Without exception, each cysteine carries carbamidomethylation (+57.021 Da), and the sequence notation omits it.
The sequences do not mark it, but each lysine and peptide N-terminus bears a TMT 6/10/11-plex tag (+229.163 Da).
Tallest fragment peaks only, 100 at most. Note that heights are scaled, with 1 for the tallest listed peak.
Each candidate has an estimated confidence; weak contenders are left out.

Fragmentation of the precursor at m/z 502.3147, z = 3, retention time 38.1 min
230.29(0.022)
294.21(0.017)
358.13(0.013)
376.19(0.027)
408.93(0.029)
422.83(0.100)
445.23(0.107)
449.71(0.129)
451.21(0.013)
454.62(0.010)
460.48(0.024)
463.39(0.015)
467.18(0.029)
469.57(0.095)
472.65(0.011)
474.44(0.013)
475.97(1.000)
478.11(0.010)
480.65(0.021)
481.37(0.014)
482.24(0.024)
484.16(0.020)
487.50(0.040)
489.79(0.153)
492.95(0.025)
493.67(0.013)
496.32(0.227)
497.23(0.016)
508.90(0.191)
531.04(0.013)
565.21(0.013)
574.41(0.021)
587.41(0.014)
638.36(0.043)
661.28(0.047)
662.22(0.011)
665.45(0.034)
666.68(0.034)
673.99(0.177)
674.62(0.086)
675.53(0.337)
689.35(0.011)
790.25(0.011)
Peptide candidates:
  KQEGDLK: 99%
Formula: C58[13C]12H120N13[15N]3O19 | Calculated mass: 1503.9229 Da | Precursor mass error: -0.4 ppm | Matched intensity: 18% | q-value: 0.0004 | Protein match: Protein phosphatase Slingshot homolog 2 (Ssh2, Q5SW75) | Location: 980-986 | Organism: Mus musculus | Measured neutral mass: 1503.922 Da
Fragment assignments: 376.19 = y1+, 422.83 = b3++, 496.32 = parent-H2O+++, 508.90 = b5++, 661.28 = y4+, 662.22 = y4+ M+1

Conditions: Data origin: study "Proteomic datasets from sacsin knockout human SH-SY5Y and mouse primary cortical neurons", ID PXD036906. The specimen is from Mus musculus. Proteins were digested with trypsin. Fragmentation used: CID. Expect fragment mass errors of up to 0.5 m/z.